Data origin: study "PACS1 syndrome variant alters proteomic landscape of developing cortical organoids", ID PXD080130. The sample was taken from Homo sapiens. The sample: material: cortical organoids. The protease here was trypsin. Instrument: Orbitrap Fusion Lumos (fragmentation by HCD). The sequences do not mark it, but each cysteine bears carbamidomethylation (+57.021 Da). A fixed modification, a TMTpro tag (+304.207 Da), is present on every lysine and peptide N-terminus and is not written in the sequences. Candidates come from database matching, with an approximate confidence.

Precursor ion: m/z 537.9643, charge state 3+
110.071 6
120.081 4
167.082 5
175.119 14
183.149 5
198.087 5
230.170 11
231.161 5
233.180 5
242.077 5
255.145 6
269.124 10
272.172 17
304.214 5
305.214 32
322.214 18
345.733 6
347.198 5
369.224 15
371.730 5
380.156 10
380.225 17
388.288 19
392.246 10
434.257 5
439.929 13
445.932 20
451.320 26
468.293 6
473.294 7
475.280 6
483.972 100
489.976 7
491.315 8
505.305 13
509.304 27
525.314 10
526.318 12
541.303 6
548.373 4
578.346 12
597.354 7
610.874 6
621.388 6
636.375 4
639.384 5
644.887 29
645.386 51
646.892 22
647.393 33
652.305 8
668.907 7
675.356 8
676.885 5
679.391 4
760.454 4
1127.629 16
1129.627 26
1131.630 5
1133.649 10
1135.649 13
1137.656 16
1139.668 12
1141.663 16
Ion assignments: y2++ = 304.214; intact tag = 305.214; b1 = 392.246; y1 = 451.320; b2 = 491.315; parent-H3PO4+++ = 505.305; b3 = 578.346; b5-H3PO4 = 760.454
Call: SVSLS(+79.97)M(+15.99)RK
Confidence: 90%
Mods: phosphorylation on S5 and oxidation on M6; Monoisotopic mass: 1610.8712 Da; Backbone bonds with an ion: 5 of 7; Protein match: BCL2/adenovirus E1B 19 kDa protein-interacting protein 3-like (BNIP3L, O60238); Protein positions: 164-171; Neutral mass: 1610.871 Da